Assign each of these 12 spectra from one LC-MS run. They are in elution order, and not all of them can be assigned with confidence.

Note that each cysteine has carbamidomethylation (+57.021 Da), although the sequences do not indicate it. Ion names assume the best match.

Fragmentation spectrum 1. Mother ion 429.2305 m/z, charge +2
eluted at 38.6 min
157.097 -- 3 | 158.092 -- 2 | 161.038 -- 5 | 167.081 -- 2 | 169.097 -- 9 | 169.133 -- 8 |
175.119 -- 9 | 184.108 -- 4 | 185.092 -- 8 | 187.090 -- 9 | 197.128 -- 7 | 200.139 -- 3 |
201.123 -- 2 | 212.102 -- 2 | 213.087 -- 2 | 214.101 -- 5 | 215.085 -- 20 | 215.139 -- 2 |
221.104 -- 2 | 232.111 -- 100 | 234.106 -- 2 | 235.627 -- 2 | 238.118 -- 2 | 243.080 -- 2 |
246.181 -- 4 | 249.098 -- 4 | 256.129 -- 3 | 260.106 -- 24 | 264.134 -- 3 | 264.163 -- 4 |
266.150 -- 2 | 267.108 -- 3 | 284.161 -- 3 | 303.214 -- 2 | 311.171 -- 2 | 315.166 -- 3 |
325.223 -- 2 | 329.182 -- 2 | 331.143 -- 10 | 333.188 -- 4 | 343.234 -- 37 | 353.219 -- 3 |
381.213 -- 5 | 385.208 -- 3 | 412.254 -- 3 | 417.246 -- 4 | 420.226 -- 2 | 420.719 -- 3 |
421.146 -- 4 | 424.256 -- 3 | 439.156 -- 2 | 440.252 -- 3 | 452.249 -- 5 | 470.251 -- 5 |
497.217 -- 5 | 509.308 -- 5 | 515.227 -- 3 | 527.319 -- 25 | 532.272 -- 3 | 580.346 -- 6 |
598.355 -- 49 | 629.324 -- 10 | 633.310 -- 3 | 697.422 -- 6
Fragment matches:
  157.097 int PS-CO
  167.081 int PS-H2O
  169.097 int AP
  169.133 int PV-CO
  185.092 int PS
  197.128 int PV
  232.111 a2
  238.118 int APS-H2O
  246.181 y2
  256.129 int APS
  260.106 b2
  264.163 y5²⁺
  266.150 int SPV-H2O
  284.161 int SPV
  325.223 y3-H2O
  331.143 b3
  343.234 y3
  381.213 int PSPV
  412.254 y4-H2O
  420.226 prec-H2O²⁺
  420.719 prec-NH3²⁺
  497.217 b5-H2O
  509.308 y5-H2O
  515.227 b5
  527.319 y5
  580.346 y6-H2O
  598.355 y6
  697.422 y7
Possible peptides:
1. CVAPSPVK | 0.99
Explained intensity: 70%
Protein: 2,4-dienoyl-CoA reductase (fadH, Q5LMH7)

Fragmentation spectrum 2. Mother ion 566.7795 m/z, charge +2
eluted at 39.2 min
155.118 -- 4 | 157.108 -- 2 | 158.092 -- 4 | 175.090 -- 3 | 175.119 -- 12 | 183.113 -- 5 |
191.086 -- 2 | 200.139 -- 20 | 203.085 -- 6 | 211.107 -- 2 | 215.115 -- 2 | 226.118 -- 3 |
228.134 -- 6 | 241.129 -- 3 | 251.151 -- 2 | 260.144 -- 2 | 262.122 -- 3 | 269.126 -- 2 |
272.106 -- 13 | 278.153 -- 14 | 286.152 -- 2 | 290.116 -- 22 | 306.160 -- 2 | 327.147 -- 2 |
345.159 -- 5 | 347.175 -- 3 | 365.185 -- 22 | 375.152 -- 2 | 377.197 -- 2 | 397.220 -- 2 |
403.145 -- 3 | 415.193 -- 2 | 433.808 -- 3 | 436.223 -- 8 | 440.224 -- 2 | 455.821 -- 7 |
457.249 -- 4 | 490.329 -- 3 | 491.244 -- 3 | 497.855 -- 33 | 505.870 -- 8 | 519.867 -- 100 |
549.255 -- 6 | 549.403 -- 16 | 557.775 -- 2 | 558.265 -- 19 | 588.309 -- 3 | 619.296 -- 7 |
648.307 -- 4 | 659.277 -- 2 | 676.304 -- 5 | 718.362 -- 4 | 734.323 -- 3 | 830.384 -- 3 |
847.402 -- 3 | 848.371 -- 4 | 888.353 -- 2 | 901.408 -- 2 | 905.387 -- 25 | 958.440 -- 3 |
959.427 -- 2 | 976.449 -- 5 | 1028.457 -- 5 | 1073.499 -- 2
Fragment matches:
  157.108 y1-H2O
  158.092 y1-NH3
  175.119 y1
  215.115 y2-NH3
  269.126 b2-NH3
  286.152 b2
  415.193 b3
  440.224 y5-NH3
  457.249 y5
  557.775 prec-H2O²⁺
  558.265 prec-NH3²⁺
  648.307 a6
  659.277 b6-NH3
  676.304 b6
  718.362 y8
  830.384 b8
  847.402 y9
  901.408 b9
  958.440 b10
  959.427 y10-NH3
  976.449 y10
Possible peptides:
1. REEGGFPGAGR | 0.99
Explained intensity: 18%
Protein: aminomethyltransferase (gcvT, Q5LLH0)
Likely also present: NLGNDQNAMR, charge 2, m/z 566.76; its peaks: b2 228.134, y2 306.160, y3 377.197, y5 619.296, y6 734.323, y7 848.371, y8 905.387

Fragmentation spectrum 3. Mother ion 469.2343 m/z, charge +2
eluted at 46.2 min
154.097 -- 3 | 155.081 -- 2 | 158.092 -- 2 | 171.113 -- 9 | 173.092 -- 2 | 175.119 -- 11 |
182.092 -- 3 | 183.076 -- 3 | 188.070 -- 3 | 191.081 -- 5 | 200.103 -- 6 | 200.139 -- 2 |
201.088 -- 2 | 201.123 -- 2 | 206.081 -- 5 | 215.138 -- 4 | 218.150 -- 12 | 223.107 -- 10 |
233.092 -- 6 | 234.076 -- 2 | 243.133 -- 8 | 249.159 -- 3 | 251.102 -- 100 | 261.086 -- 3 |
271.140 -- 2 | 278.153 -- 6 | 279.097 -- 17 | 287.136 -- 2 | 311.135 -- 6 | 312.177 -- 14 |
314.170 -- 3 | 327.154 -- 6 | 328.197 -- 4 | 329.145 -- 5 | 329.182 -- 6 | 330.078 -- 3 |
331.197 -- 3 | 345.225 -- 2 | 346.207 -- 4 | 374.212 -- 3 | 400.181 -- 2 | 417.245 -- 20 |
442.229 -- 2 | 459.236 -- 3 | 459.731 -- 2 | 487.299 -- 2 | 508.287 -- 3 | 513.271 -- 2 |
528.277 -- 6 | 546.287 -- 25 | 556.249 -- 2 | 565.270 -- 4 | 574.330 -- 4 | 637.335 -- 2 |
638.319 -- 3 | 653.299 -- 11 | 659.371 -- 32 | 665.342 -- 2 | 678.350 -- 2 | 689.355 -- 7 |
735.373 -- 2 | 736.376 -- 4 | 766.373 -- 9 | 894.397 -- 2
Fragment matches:
  173.092 int EA-CO
  183.076 int EA-H2O
  200.103 int AQ
  200.139 y2-H2O
  201.088 int EA
  201.123 y2-NH3
  215.138 int LE-CO
  218.150 y2
  243.133 int LE
  251.102 a2
  261.086 b2-H2O
  271.140 int AQA
  279.097 b2
  311.135 int EAQ-H2O
  314.170 int LEA
  328.197 y3-H2O
  329.145 int EAQ
  329.182 y3-NH3
  346.207 y3
  400.181 int EAQA
  417.245 y4
  442.229 int LEAQ
  528.277 y5-H2O
  546.287 y5
  659.371 y6
Possible peptides:
1. DYLEAQAK | 0.99
Explained intensity: 62%
Protein: Transcription termination/antitermination protein NusA (nusA, Q5LWL2)

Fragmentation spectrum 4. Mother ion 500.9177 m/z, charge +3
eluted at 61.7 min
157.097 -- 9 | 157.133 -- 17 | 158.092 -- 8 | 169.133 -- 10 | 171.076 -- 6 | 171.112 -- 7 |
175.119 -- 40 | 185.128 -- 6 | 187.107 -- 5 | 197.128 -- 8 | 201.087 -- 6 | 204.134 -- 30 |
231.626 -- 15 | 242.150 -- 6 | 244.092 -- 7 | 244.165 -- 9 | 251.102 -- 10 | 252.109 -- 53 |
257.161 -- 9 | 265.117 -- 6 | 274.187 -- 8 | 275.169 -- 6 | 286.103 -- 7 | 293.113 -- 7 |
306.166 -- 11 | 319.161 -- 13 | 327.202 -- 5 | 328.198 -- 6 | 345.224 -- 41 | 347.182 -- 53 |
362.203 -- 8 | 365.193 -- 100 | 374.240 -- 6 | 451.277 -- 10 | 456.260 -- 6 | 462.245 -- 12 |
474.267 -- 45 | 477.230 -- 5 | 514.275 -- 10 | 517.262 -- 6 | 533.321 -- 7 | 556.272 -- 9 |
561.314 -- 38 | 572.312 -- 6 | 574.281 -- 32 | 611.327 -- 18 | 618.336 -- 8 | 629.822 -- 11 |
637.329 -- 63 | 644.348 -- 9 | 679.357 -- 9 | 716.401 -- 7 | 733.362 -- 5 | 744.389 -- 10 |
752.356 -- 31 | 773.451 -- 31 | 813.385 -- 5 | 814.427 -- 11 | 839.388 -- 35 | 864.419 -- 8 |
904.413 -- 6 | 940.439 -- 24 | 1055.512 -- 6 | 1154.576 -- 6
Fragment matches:
  158.092 y1-NH3
  169.133 int PV-CO
  171.112 int AV
  175.119 y1
  197.128 int PV
  201.087 int EA
  231.626 b4²⁺
  252.109 b2
  257.161 y2-NH3
  265.117 int YE-CO
  274.187 y2
  293.113 int YE
  328.198 y3-NH3
  345.224 y3
  347.182 b3-H2O
  365.193 b3
  456.260 y4-H2O
  462.245 b4
  474.267 y4
  533.321 a5
  561.314 b5
  637.329 y5
  644.348 b6-H2O
  752.356 y6
  839.388 y7
  864.419 b8
  940.439 y8
Possible peptides:
1. HNLPVTSDYEAVR | 0.99
Explained intensity: 64%
Protein: Capsule biosynthesis protein (HW564_11775, A0A850LHR6)

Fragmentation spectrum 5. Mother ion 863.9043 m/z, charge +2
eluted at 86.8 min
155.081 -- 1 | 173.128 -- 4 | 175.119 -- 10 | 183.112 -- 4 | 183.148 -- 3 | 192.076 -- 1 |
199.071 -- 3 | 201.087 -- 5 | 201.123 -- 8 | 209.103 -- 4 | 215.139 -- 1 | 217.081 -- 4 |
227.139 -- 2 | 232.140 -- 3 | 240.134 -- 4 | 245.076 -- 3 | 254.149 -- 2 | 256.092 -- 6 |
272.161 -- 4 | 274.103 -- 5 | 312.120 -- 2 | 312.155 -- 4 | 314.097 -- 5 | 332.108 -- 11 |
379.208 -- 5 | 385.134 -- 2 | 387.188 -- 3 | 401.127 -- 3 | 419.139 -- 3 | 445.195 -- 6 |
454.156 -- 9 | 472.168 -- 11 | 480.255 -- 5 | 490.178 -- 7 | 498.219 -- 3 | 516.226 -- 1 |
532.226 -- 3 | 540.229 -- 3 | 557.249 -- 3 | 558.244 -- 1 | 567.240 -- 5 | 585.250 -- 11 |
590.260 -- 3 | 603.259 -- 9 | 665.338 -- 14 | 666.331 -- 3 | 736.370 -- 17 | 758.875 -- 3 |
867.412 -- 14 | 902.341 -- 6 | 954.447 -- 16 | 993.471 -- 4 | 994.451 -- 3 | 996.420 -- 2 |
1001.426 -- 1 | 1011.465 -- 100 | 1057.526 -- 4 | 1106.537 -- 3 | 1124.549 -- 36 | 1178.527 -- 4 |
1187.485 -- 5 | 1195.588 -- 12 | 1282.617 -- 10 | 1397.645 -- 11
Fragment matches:
  173.128 a2
  175.119 y1
  183.112 b2-H2O
  199.071 int SE-H2O
  201.123 b2
  217.081 int SE
  245.076 int ED
  254.149 int SAI-H2O
  256.092 int DSA-H2O
  272.161 int SAI
  274.103 int DSA
  312.155 b3-H2O
  314.097 int SED-H2O
  332.108 int SED
  379.208 y3
  387.188 int DSAI
  419.139 int SEDS
  445.195 b4
  480.255 y4
  532.226 b5
  585.250 b6-H2O
  603.259 b6
  665.338 y6
  736.370 y7
  867.412 y8
  954.447 y9
  1011.465 y10
  1106.537 y11-H2O
  1124.549 y11
  1195.588 y12
  1282.617 y13
  1397.645 y14
Possible peptides:
1. LSEDSAIGSMAGQTGFR | 0.99
Explained intensity: 76%
Protein: Cell division protein FtsA (ftsA, Q5LU55)

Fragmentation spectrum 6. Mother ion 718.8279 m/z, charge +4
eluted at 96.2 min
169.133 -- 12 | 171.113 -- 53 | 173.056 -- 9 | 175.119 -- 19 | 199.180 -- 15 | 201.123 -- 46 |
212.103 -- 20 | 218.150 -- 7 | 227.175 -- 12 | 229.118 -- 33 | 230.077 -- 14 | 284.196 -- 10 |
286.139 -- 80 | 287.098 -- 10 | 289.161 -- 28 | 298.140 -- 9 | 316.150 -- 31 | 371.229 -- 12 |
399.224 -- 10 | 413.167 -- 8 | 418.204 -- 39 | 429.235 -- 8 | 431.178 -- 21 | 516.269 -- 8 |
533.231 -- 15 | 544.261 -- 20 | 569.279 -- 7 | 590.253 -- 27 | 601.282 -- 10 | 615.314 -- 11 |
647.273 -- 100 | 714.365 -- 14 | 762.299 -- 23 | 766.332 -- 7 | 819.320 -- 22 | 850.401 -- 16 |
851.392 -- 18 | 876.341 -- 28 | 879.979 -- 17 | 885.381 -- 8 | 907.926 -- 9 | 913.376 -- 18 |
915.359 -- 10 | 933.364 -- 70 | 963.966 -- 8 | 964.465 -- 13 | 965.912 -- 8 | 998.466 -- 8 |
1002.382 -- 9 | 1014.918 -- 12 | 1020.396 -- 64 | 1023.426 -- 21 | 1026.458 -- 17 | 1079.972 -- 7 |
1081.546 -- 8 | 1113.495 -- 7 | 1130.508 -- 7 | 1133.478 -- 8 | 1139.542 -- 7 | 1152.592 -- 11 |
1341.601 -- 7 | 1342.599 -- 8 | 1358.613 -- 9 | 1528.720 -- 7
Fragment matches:
  171.113 b2
  173.056 int GD
  175.119 y1
  199.180 int LI-CO
  201.123 int LS
  212.103 int NP
  227.175 int LI
  229.118 int DL
  230.077 int DN
  286.139 b3
  287.098 int GGGD
  289.161 y2
  298.140 int DLS-H2O
  316.150 int DLS
  371.229 a4
  399.224 b4
  418.204 y3
  429.235 int LSDL
  431.178 int DLSD
  533.231 y4
  590.253 y5
  601.282 b6
  647.273 y6
  714.365 b7
  762.299 y7
  819.320 y8
  876.341 y9
  915.359 y10-H2O
  933.364 y10
  965.912 y19²⁺
  1002.382 y11-H2O
  1014.918 y20-NH3²⁺
  1020.396 y11
  1023.426 y20²⁺
  1079.972 y21²⁺
  1133.478 y12
  1342.599 y26-H2O²⁺
  1528.720 b14
Possible peptides:
1. AVDLSDLIDNDSRNPNLSGGGDGGDENR | 0.99
Explained intensity: 77%
Protein: Ubiquinol-cytochrome c reductase iron-sulfur subunit (petA, Q5LX56)

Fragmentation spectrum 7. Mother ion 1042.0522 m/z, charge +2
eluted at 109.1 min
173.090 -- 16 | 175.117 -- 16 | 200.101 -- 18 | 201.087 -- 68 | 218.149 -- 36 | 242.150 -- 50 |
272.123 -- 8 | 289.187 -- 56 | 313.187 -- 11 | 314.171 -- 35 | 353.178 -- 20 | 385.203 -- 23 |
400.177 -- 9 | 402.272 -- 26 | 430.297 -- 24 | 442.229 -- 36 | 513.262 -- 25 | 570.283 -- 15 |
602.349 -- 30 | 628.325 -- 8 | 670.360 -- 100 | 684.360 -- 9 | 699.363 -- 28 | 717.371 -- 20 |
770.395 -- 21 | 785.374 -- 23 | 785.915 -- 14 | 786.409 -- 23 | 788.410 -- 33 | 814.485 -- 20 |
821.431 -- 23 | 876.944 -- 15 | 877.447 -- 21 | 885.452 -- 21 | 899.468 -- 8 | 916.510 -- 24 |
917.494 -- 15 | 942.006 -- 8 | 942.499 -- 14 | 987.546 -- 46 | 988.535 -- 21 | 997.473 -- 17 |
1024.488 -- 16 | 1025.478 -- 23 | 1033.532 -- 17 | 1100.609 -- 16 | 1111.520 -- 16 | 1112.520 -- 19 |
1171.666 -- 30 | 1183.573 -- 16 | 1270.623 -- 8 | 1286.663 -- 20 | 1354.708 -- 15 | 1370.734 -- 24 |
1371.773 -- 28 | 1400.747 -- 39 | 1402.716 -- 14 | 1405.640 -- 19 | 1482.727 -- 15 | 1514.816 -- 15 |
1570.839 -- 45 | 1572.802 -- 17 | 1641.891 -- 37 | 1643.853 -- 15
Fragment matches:
  173.090 a2
  200.101 int QA
  201.087 b2
  218.149 y2
  242.150 int IQ
  289.187 y3
  313.187 int IQA
  314.171 b3
  402.272 y4
  442.229 b4
  513.262 b5
  570.283 b6
  602.349 y6
  699.363 y7-H2O
  717.371 y7
  770.395 y8-H2O
  785.915 y16²⁺
  788.410 y8
  821.431 y17²⁺
  876.944 y18-NH3²⁺
  877.447 y18-NH3²⁺+i
  899.468 y9-NH3
  916.510 y9
  942.006 y19²⁺
  987.546 y10
  1033.532 prec-NH3²⁺
  1100.609 y11
  1171.666 y12
  1400.747 y14
  1570.839 y16
  1641.891 y17
Possible peptides:
1. AEIQAGLNDAIAKADAEIAAK | 0.99
Explained intensity: 57%
Protein: ATP synthase subunit b (atpF, Q5LNH1)

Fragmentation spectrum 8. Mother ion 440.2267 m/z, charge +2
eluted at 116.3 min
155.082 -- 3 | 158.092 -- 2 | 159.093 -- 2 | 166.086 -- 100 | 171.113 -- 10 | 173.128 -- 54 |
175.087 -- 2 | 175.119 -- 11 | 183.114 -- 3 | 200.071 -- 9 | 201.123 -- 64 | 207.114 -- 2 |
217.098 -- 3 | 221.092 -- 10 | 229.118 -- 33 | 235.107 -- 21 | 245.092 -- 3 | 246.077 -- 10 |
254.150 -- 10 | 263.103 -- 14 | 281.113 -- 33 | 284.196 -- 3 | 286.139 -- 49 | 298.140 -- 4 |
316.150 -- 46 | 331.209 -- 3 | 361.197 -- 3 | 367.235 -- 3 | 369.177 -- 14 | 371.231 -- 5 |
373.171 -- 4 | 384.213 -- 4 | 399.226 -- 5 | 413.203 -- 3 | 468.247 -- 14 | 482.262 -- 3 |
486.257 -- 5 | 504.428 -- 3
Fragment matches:
  166.086 y1
  171.113 int LG
  173.128 a2
  183.114 b2-H2O
  201.123 b2
  229.118 int DL
  263.103 y2-H2O
  281.113 y2
  284.196 int LGL
  286.139 int DLG
  298.140 b3-H2O
  316.150 b3
  399.226 int DLGL
  468.247 b5-H2O
  486.257 b5
Possible peptides:
1. TVDLGLDF | 0.98
Explained intensity: 77%
Protein: Probable nicotinate-nucleotide pyrophosphorylase [carboxylating] (nadC, Q5LNG0)

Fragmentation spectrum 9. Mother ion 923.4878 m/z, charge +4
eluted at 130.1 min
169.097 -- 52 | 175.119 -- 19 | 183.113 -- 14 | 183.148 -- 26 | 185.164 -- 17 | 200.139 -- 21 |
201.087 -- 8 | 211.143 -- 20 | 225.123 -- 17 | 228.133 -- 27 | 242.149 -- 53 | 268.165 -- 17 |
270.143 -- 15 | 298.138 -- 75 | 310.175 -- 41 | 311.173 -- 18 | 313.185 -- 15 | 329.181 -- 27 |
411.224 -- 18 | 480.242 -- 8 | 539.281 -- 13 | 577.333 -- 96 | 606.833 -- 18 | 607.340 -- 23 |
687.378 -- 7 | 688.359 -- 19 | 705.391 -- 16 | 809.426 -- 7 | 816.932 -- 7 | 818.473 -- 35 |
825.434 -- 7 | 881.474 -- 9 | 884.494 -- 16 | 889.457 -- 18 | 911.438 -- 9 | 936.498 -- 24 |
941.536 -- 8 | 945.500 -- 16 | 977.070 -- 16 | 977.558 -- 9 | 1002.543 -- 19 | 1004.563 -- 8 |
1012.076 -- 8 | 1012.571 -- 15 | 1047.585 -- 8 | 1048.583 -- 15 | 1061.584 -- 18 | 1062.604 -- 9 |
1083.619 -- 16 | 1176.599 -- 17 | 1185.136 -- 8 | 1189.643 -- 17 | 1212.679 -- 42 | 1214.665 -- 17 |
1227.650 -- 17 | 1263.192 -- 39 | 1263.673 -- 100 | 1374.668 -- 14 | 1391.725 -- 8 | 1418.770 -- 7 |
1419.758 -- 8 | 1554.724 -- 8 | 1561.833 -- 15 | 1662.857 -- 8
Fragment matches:
  200.139 a2
  228.133 b2
  268.165 int PAV
  270.143 int TPA
  298.138 int PAE
  310.175 y2
  311.173 b3-H2O
  329.181 b3
  411.224 int PAEI
  480.242 b5-NH3
  539.281 int PAEIQ
  577.333 y5
  688.359 y6-NH3
  705.391 y6
  818.473 y7
  881.474 b16²⁺
  936.498 b9-NH3
  945.500 b17²⁺
  1004.563 y9
  1061.584 y10
  1214.665 b22²⁺
  1263.673 y12
  1374.668 y13-NH3
  1391.725 y13
  1418.770 b13
Possible peptides:
1. QVTPAIIETVTHQVMLQPAEIQSDGSVLQPAVYK | 0.90
Explained intensity: 50%
Protein: Lipoprotein, putative (SPO1349, Q5LTR4)

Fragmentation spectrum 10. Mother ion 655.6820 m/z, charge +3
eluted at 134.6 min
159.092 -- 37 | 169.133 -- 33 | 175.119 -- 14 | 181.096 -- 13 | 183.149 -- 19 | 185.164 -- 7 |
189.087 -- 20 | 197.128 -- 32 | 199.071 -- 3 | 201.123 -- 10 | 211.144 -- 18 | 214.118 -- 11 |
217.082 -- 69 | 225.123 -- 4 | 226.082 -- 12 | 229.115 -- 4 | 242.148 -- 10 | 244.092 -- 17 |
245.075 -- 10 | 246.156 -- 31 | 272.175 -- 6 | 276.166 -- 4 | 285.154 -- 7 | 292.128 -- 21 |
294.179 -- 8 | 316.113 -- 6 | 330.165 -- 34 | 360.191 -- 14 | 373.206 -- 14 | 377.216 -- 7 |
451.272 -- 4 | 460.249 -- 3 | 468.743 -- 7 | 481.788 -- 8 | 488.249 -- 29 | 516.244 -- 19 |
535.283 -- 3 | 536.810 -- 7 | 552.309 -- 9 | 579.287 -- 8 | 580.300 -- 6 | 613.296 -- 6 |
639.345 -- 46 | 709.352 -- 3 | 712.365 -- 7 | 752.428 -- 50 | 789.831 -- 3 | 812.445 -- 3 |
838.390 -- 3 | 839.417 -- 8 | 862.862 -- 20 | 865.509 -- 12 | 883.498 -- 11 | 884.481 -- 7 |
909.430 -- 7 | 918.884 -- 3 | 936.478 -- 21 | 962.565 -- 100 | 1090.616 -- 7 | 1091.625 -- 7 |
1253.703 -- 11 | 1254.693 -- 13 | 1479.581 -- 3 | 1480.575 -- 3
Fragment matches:
  159.092 W immonium
  169.133 int PV-CO
  175.119 y1
  183.149 int PL-CO
  189.087 a2
  197.128 int PV
  199.071 b2-H2O
  201.123 int IS
  211.144 int PL
  217.082 b2
  292.128 int YQ
  330.165 b3
  360.191 int PVY
  481.788 y8²⁺
  488.249 a4
  516.244 b4
  535.283 y4-NH3
  536.810 y9-H2O²⁺
  552.309 y4
  613.296 b5
  639.345 y5
  712.365 b6
  752.428 y6
  865.509 y7
  962.565 y8
  1090.616 y9
  1091.625 y9+i
Possible peptides:
1. SELWPVYQPLISTYLR | 0.90
Explained intensity: 66%
Protein: D-isomer specific 2-hydroxyacid dehydrogenase family protein (SPO0415, Q5LWC7)
Likely also present: LVVKADDAAIDEALGNLAETAQDFK, charge 4, m/z 655.09; its peaks: y2 294.179, y6 709.352, b8 812.445, y7 838.390, y8 909.430

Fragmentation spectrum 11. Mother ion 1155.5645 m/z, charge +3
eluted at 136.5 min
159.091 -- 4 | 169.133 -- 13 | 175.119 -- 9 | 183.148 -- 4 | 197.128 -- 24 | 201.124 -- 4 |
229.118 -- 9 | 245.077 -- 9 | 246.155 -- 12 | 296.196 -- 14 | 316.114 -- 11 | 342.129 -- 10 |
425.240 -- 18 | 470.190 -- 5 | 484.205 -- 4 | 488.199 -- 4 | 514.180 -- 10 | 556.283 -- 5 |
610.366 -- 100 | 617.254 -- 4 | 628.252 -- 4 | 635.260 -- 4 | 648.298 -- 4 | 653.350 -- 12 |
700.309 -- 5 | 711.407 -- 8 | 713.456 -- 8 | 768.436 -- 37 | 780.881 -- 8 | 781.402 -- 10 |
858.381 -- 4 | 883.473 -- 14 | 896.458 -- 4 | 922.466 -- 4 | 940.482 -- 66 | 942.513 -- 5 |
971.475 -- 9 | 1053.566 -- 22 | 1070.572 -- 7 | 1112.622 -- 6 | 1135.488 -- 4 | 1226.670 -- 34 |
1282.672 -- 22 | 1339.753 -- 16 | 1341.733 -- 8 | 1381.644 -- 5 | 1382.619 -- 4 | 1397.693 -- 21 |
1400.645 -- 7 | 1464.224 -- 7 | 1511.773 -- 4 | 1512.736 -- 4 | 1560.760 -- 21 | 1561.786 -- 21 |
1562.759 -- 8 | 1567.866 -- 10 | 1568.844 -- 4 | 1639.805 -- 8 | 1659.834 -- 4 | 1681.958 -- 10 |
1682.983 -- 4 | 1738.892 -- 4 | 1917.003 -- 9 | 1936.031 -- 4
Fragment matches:
  169.133 int PV-CO
  175.119 y1
  197.128 int PV
  201.124 int VE-CO
  229.118 int VE
  245.077 int DE
  246.155 y2
  296.196 int PVV
  316.114 int ADE
  425.240 int PVVE
  470.190 b5-H2O
  488.199 b5
  610.366 y6
  617.254 b6-H2O
  635.260 b6
  653.350 int PVVEID
  711.407 y7
  768.436 y8
  883.473 y9
  922.466 y10-H2O
  940.482 y10
  1053.566 y11
  1135.488 b12-H2O
  1282.672 y14
  1397.693 y15
  1639.805 y17
  1738.892 y18
  1917.003 y20-H2O
Possible peptides:
1. TADEAFTTSASAFVMPVVEIDGATLGDGTPGPIAR | 0.90
Explained intensity: 62%
Protein: Probable branched-chain-amino-acid aminotransferase (SPO3604, Q5LMF9)
Likely also present: QSADEVLDLLGVENNPILATAK, charge 2, m/z 1155.61; its peaks: y7 713.456, b8 858.381, y12 1226.670, y13 1339.753, y15 1567.866

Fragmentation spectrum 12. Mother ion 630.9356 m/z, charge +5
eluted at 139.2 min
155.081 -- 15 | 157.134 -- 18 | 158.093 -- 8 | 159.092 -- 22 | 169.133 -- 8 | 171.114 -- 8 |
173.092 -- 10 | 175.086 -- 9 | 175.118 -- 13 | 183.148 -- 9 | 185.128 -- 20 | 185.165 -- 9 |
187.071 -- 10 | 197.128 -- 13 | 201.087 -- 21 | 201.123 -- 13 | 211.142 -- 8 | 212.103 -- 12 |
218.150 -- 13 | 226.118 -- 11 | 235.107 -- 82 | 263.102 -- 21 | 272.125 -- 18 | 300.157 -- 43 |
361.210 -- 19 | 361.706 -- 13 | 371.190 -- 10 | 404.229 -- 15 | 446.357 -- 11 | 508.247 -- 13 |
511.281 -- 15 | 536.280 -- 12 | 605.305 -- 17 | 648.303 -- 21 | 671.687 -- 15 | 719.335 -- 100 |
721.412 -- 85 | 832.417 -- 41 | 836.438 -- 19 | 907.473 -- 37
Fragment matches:
  158.093 y1-NH3
  175.118 y1
  187.071 b2
  212.103 int PGG
  272.125 int AEA
  300.157 b3
  361.210 y6²⁺
  371.190 int LEQ
  536.280 int PGGPIN
  671.687 y20³⁺
  721.412 y6
  836.438 y7
  907.473 y8
Possible peptides:
1. ADLLAALEQGGVPGGPINSVAEALADPQIAHR | 0.60

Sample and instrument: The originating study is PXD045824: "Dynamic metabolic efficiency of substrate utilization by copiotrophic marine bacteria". Species in the dataset: Alteromonas macleodii and Ruegeria pomeroyi DSS-3. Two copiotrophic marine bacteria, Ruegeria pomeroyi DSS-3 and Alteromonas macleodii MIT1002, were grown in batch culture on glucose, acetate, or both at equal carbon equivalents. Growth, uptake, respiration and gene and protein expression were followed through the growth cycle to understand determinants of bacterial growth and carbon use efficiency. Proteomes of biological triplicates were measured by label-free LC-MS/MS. Experimental condition: strain: DSS-3; material: cells; medium: acetate. The proteins underwent trypsin digestion. Instrument: Orbitrap Fusion.